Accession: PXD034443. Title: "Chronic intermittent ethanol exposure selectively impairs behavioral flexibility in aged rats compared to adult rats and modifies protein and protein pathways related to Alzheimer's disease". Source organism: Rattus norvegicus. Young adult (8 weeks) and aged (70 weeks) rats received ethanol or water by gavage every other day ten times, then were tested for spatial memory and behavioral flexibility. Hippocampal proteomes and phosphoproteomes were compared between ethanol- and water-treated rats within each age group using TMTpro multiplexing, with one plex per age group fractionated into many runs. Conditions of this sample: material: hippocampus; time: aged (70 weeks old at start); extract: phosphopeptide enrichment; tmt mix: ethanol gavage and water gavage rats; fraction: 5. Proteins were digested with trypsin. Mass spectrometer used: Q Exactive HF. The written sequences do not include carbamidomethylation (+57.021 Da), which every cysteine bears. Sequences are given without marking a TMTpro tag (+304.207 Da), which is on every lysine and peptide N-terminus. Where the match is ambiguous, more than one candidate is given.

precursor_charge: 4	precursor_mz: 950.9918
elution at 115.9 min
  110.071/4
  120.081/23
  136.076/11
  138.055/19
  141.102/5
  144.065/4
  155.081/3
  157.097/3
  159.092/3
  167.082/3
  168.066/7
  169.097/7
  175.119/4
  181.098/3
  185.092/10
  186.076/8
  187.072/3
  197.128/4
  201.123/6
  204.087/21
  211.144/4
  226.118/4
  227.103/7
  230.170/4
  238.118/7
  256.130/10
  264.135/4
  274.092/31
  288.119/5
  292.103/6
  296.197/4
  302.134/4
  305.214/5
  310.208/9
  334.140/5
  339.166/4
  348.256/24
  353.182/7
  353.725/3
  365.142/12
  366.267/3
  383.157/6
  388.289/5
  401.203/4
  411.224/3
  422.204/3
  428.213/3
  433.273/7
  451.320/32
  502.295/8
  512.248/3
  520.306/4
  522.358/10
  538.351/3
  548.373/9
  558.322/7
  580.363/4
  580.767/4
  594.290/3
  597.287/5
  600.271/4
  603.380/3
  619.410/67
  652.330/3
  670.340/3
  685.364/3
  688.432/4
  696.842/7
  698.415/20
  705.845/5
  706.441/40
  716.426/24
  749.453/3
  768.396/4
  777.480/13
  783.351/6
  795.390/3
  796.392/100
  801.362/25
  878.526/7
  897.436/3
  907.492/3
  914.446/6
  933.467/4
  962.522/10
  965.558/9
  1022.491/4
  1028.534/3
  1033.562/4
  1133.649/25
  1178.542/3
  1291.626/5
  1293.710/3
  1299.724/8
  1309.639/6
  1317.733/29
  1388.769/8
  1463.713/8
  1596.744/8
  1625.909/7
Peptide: GAS[Phospho]PVPESSLTADLLSVDAFAAPSPASTASPAK
Conf.: 98%
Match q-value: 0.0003
Observed mass: 3799.938 Da
Peak labels: b5 (796.392), y3 (619.410), y4 (706.441), y1 (451.320), y11 (1317.733), y9 (1133.649), immonium F (120.081), b5-H3PO4 (698.415), y5 (777.480), int(APS) (256.130), y2 (522.358), int(PS) (185.092), y3 2+ (310.208), y7 (965.558), y12 (1388.769), y11-H2O (1299.724), b13 (1596.744), b3-H3PO4 (502.295), b12-H2O (1463.713), y9-H2O 2+ (558.322), int(APS-H2O) (238.118), int(AP) (169.097), int(PE) (227.103), y6 (878.526), b2 (433.273), int(APSP) (353.182), int(SL) (201.123), b10 (1309.639), intact tag (305.214), int(TAD) (288.119), int(PVPESS) (597.287), b10-H2O (1291.626), int(AP-CO) (141.102), int(DAF) (334.140), a5 (768.396), int(PV) (197.128), int(LTAD) (401.203), b7 (1022.491), b3 (600.271), y4-H2O (688.432), int(SVD) (302.134), int(PASTA) (428.213), int(PS-CO) (157.097), int(AD) (187.072), y4 2+ (353.725), int(PS-H2O) (167.082), b9-H2O (1178.542)